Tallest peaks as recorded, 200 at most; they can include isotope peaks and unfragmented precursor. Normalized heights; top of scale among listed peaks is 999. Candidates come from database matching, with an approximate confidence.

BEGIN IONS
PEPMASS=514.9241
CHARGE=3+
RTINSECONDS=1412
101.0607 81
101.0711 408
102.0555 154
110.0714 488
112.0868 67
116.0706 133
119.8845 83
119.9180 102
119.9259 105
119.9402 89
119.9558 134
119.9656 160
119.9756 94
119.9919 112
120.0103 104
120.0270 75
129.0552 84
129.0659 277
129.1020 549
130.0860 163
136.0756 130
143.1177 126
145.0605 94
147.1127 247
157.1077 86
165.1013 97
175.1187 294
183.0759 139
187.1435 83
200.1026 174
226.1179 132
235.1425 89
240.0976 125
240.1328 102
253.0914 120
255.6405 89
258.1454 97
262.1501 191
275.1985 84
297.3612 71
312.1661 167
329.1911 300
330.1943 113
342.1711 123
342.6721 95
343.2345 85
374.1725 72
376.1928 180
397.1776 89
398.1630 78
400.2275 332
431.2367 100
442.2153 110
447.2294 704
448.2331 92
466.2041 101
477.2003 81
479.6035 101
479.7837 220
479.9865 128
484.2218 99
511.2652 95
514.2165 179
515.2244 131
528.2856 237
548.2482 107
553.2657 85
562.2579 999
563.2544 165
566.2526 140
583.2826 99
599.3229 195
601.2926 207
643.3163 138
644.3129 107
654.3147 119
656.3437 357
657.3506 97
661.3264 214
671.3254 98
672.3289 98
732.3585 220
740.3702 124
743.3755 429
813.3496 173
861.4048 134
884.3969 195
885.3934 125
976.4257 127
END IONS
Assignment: QQGTSVAQSGAQAPGR
Confidence: high, 99%
Formula: C61H103N23O24 | Theoretical neutral mass: 1541.7546 Da | Precursor error: -2.7 ppm | Bond coverage: 8 of 15 | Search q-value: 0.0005 | Taxon: Homo sapiens | Residues whose order the peaks leave open: Q1-V6, A7-Q8, P14-G15
Matched peaks: 101.0711 a1, 112.0868 immonium R-NH3, 157.1077 y1-H2O, 165.1013 y3 2+, 175.1187 y1, 226.1179 int APG, 240.0976 b2-NH3, 240.1328 int SVA-H2O, 258.1454 int SVA, 312.1661 y3-NH3, 329.1911 y3, 330.1943 y3 isotope, 397.1776 b4-H2O, 398.1630 b4-NH3, 400.2275 y4, 511.2652 y5-NH3, 528.2856 y5, 583.2826 b6-H2O, 599.3229 y6, 601.2926 b6, 654.3147 b7-H2O, 656.3437 y7, 657.3506 y7 isotope, 743.3755 y8

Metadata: Species sampled: Homo sapiens. The sample: extract: RIME chromatin immunoprecipitation. The peptides come from proteins digested with trypsin. Instrument and fragmentation method: Q Exactive, HCD.